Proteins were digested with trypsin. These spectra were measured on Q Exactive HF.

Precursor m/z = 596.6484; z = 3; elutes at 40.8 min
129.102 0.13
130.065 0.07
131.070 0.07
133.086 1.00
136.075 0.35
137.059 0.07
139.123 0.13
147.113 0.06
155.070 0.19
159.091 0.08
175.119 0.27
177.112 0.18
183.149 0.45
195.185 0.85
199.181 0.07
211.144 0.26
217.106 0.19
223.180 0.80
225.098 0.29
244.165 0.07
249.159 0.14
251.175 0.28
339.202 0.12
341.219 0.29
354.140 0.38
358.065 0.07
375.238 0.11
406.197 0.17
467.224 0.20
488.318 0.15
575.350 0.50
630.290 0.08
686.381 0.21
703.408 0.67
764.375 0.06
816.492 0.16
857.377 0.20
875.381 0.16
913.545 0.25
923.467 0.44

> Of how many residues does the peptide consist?
Residue count: 16.

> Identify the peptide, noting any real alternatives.
  SHEIYSGTPIQSISLR - 0.99

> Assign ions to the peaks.
136.075 [immonium Y], 175.119 [y1], 225.098 [b2], 339.202 [int(PIQ)], 354.140 [b3], 375.238 [y3], 406.197 [int(EIY)], 467.224 [b4], 488.318 [y4], 575.350 [y5], 630.290 [b5], 686.381 [y6-NH3], 703.408 [y6], 816.492 [y7], 857.377 [b8-H2O], 875.381 [b8], 913.545 [y8]

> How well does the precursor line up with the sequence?
Computed m/z 596.6477, giving +1.1 ppm error.

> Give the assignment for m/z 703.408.
That peak, m/z 703.408, is y6: the last 6 residues (QSISLR), charge 1+.